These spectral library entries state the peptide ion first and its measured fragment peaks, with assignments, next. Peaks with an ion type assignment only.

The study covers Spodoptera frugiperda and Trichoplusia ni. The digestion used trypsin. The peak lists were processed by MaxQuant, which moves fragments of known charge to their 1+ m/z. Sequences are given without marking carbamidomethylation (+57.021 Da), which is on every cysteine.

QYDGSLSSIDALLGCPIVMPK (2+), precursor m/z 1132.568
Mz:129.103 I:0.203 id:y1-H2O
Mz:130.087 I:0.109 id:y1-NH3
Mz:136.076 I:0.168 id:immonium Y
Mz:147.113 I:0.280 id:y1
Mz:183.149 I:0.273 id:PI-CO internal
Mz:201.124 I:0.092 id:SL internal
Mz:211.144 I:0.196 id:PI internal
Mz:226.155 I:0.197 id:y2-H2O
Mz:244.166 I:1.000 id:y2
Mz:264.135 I:0.336 id:a2
Mz:275.103 I:0.261 id:b2-NH3
Mz:292.129 I:0.108 id:b2
Mz:300.155 I:0.119 id:IDA internal
Mz:310.213 I:0.386 id:PIV internal
Mz:371.175 I:0.101 id:CPI internal
Mz:375.206 I:0.619 id:y3
Mz:389.145 I:0.118 id:b3-H2O
Mz:390.129 I:0.235 id:b3-NH3
Mz:407.157 I:0.077 id:b3
Mz:428.198 I:0.145 id:LGCP internal
Mz:441.253 I:0.175 id:PIVM internal
Mz:447.151 I:0.212 id:b4-NH3
Mz:474.277 I:0.202 id:y4
Mz:533.197 I:0.089 id:b5-H2O
Mz:534.184 I:0.302 id:b5-NH3
Mz:647.268 I:0.079 id:b6-NH3
Mz:684.412 I:0.601 id:y6
Mz:734.302 I:0.105 id:b7-NH3
Mz:844.445 I:0.126 id:y7
Mz:901.467 I:0.464 id:y8
Mz:1014.548 I:0.282 id:y9
Mz:1048.458 I:0.122 id:b10-H2O
Mz:1119.499 I:0.096 id:b11-H2O
Mz:1198.675 I:0.132 id:y11
Mz:1313.699 I:0.275 id:y12
Mz:1426.780 I:0.087 id:y13
Mz:1513.807 I:0.094 id:y14
Mz:1600.853 I:0.115 id:y15
Estimated confidence: very strong, 99%

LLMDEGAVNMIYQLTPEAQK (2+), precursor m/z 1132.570
Mz:129.102 I:0.065 id:y1-H2O
Mz:130.086 I:0.045 id:y1-NH3
Mz:136.076 I:0.066 id:immonium Y
Mz:147.113 I:0.096 id:y1
Mz:199.107 I:0.034 id:TP internal
Mz:199.180 I:0.230 id:a2
Mz:200.102 I:0.033 id:AQ internal
Mz:227.103 I:0.086 id:PE internal
Mz:227.175 I:0.257 id:b2
Mz:228.134 I:0.047 id:GAV internal
Mz:242.150 I:0.057 id:QL internal
Mz:245.077 I:0.067 id:DE internal
Mz:245.131 I:0.037 id:LM internal
Mz:246.090 I:0.035 id:NM internal
Mz:247.074 I:0.057 id:MD internal
Mz:257.161 I:0.055 id:y2-H2O
Mz:258.144 I:0.061 id:y2-NH3
Mz:275.171 I:0.070 id:y2
Mz:292.129 I:0.084 id:YQ internal
Mz:298.138 I:0.067 id:PEA internal
Mz:302.098 I:0.073 id:DEG internal
Mz:342.177 I:0.045 id:GAVN internal
Mz:346.208 I:0.175 id:y3
Mz:373.135 I:0.084 id:DEGA internal
Mz:376.117 I:0.057 id:MDE internal
Mz:405.212 I:0.047 id:IYQ internal
Mz:426.197 I:0.115 id:PEAQ internal
Mz:475.248 I:0.035 id:y4
Mz:506.264 I:0.044 id:YQLT internal
Mz:554.293 I:0.049 id:y5-H2O
Mz:555.280 I:0.053 id:y5-NH3
Mz:572.304 I:1.000 id:y5
Mz:655.342 I:0.054 id:y6-H2O
Mz:673.352 I:0.322 id:y6
Mz:730.342 I:0.055 id:b7
Mz:786.440 I:0.124 id:y7
Mz:897.477 I:0.042 id:y8-NH3
Mz:914.495 I:0.076 id:y8
Mz:1074.489 I:0.038 id:b10
Mz:1077.554 I:0.244 id:y9
Mz:1190.645 I:0.097 id:y10
Mz:1321.684 I:0.062 id:y11
Mz:1435.727 I:0.164 id:y12
Mz:1534.788 I:0.082 id:y13
Estimated confidence: very strong, 99%